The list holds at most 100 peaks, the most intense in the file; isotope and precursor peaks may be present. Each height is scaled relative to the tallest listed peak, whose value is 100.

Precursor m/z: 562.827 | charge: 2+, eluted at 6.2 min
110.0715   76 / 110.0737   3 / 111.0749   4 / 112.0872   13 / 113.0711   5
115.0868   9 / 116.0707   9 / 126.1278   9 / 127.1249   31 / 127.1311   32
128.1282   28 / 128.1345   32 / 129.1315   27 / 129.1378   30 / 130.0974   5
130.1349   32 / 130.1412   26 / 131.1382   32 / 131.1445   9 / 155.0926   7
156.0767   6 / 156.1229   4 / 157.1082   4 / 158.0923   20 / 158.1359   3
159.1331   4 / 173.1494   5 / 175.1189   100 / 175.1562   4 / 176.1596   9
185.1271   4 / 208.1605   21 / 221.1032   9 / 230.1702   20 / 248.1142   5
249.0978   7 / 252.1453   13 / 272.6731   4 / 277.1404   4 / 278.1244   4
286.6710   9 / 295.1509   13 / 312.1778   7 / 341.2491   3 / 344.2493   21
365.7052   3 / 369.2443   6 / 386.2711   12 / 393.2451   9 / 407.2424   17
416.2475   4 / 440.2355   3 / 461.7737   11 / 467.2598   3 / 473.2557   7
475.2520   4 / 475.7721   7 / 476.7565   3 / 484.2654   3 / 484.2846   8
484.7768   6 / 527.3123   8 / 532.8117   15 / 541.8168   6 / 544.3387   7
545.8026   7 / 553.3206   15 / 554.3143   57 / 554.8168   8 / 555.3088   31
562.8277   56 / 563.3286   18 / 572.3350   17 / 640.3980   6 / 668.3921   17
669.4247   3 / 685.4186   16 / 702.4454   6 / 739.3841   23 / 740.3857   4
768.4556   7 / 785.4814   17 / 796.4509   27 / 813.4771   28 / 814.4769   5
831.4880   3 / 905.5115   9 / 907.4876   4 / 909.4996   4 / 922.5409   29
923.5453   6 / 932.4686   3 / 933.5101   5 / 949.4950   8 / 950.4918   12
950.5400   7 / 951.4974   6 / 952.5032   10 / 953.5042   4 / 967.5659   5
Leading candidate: [+229.1629]-RGEIQHR
Estimated probability: 99%
Lower-ranked matches: none
Modified residues: a TMT 6/10/11-plex tag on the N-terminus; Elemental formula: C44[13C]4H82N17[15N]O13; Theoretical neutral mass: 1123.6413 Da; Matched intensity: 73%; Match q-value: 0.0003; Organism: Homo sapiens; Residues the ladder does not order: G2-E3
Explained peaks:
ion	m/z
immonium H	110.0715
immonium H M+1	111.0749
immonium R-NH3	112.0872
reporter ion	126.1278
reporter ion	127.1249
reporter ion	127.1311
reporter ion	128.1282
reporter ion	128.1345
reporter ion	129.1315
reporter ion	129.1378
reporter ion	130.1349
reporter ion	130.1412
reporter ion	131.1382
reporter ion	131.1445
y1-H2O	157.1082
y1-NH3	158.0923
y1	175.1189
intact tag	230.1702
y2-NH3	295.1509
y2	312.1778
b1	386.2711
b5++	407.2424
y3	440.2355
b6-NH3++	467.2598
b6++	475.7721
a3	544.3387
y4	553.3206
parent-NH3++	554.3143
parent-NH3++ M+1	554.8168
b3-NH3	555.3088
parent++	562.8277
parent++ M+1	563.3286
b3	572.3350
b4-NH3	668.3921
b4	685.4186
y6	739.3841
y6 M+1	740.3857
a5	785.4814
b5-NH3	796.4509
b5	813.4771
b5 M+1	814.4769
a6	922.5409
a6 M+1	923.5453
b6-NH3	933.5101
b6	950.5400

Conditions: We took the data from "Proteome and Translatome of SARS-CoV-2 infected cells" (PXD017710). The sample material stems from Homo sapiens. Recorded for this sample: run type: fraction series; material: cells; fraction: 2. The protein sample was treated with trypsin for digestion. The peptide ions were fragmented by HCD; the mass spectrometer was Q Exactive HF.